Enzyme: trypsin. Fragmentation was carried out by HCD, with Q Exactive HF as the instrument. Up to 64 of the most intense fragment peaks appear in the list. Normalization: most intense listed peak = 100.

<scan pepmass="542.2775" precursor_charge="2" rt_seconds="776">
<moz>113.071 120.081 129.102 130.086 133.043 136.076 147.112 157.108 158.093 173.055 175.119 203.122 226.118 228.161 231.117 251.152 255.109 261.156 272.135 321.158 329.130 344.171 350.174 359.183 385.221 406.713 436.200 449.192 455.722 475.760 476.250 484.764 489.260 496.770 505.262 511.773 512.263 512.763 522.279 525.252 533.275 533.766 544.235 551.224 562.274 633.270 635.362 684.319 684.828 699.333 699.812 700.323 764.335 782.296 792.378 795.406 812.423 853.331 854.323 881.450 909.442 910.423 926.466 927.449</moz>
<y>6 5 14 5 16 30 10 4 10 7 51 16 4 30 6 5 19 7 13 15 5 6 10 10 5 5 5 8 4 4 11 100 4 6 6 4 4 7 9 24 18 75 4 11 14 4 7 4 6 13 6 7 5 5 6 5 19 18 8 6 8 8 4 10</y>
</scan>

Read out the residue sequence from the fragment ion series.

The precursor m/z of 542.2775 at charge 2+ translates to a neutral mass of 1082.540 Da.

The y series goes from the C-terminus, and its starting value is water plus a proton (19.018):
y1 175.119: +156.101 = R
y3 449.192: +274.073 = a gap that may be C(+57.02) + N (this step gives no order)
y4 562.274: +113.082 = L/I
y5 699.333: +137.059 = H
y6 812.423: +113.090 = L/I
How far from the last y ion to MH+? 271.12 = a gap that may be D + R (this step gives no order)

b ions in order from the N-terminus, measured from a proton (1.007):
b2 272.135: +271.128 = a gap that may be D + R (this step gives no order)
b3 385.221: +113.086 = L/I
b4 522.279: +137.058 = H
b5 635.362: +113.083 = L/I
b6 795.406: +160.044 = C(+57.02)
b7 909.442: +114.036 = N
Last b ion to whole peptide (MH+, less water): 156.10 = R

That gives (271.128 Da)LHLC[Carbamidomethyl]NR; these steps do not settle the rest. L stands for leucine or isoleucine, which have the same mass.

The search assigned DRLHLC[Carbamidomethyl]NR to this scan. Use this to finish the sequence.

- DR: calculated 271.128, observed 271.128
Whole peptide: calculated 1082.540 Da, measured 1082.540.

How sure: 0.99
Interpreted peaks: y7²⁺ (484.764), precursor-NH3²⁺ (533.766), y1 (175.119), b2-NH3 (255.109), y6 (812.423), precursor-H2O²⁺ (533.275), immonium C(cam) (133.043), y4 (562.274), b2 (272.135), y5 (699.333), y7-NH3²⁺ (476.250), y1-NH3 (158.093), y5²⁺ (350.174), b4 (522.279), y3 (449.192), b7 (909.442), b5 (635.362), int. LH (251.152), y6²⁺ (406.713), b3 (385.221), b6 (795.406), y1-H2O (157.108)